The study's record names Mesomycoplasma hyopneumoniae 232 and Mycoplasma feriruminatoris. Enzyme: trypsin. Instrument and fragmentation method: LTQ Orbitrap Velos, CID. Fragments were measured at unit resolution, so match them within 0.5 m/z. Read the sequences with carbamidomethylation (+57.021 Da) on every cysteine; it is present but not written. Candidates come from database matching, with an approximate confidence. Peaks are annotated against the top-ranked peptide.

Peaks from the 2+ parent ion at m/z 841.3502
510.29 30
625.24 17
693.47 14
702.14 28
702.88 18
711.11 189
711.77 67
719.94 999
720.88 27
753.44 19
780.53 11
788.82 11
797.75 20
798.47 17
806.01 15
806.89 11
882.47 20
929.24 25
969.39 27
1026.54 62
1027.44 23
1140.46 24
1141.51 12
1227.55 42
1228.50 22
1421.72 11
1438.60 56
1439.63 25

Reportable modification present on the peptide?
Negative.

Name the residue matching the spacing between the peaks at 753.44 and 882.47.
A gap of 129.03 fits glutamate (E), residue mass 129.04.

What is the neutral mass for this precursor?
Evaluating 2 × (m/z − 1.00728) gives 1680.686 Da.

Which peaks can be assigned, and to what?
| m/z | ion |
|---|---|
| 510.29 | y4 |
| 753.44 | y6 |
| 882.47 | y7 |
| 969.39 | y8 |
| 1026.54 | y9 |
| 1140.46 | y10 |
| 1227.55 | y11 |
| 1438.60 | y13 |
| 719.94 | y13^2 |
| 929.24 | b9 |
| 711.11 | y13-H2O^2 |
| 1027.44 | y9 isotope |
| 1141.51 | y10 isotope |
| 1228.50 | y11 isotope |
| 1439.63 | y13 isotope |

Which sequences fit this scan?
NEPNSNGSEQDSFEK (prob. 99%)